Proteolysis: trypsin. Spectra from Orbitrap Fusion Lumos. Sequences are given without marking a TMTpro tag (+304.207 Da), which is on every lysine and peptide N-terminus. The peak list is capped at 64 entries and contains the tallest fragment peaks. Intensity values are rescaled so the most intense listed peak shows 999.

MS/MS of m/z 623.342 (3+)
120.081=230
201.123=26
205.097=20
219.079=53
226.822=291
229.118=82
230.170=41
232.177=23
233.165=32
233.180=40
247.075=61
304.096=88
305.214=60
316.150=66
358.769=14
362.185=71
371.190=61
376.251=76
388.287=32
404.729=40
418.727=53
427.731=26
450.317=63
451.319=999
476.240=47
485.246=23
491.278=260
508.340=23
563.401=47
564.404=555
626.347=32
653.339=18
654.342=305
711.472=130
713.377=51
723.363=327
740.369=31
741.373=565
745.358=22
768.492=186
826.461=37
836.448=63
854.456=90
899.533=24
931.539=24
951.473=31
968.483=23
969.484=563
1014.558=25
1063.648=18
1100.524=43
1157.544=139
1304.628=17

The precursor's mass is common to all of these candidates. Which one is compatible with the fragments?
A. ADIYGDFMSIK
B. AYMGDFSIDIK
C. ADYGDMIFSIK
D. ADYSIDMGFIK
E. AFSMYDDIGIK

D

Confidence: confident
What each peak is: 451.319 [y1] | 741.373 [b4] | 969.484 [b6] | 564.404 [y2] | 723.363 [b4-H2O] | 654.342 [b3] | 491.278 [b2] | 120.081 [immonium F] | 768.492 [y4] | 1157.544 [b8] | 711.472 [y3] | 854.456 [b5] | 304.096 [DMG internal] | 229.118 [ID internal] | 376.251 [b1] | 316.150 [SID internal] | 836.448 [b5-H2O] | 247.075 [DM internal] | 305.214 [tag ion] | 219.079 [DM-CO internal] | 713.377 [a4] | 1100.524 [b7] | 826.461 [a5] | 626.347 [a3] | 951.473 [b6-H2O] | 201.123 [SI internal] | 1014.558 [y6] | 899.533 [y5] | 205.097 [GF internal]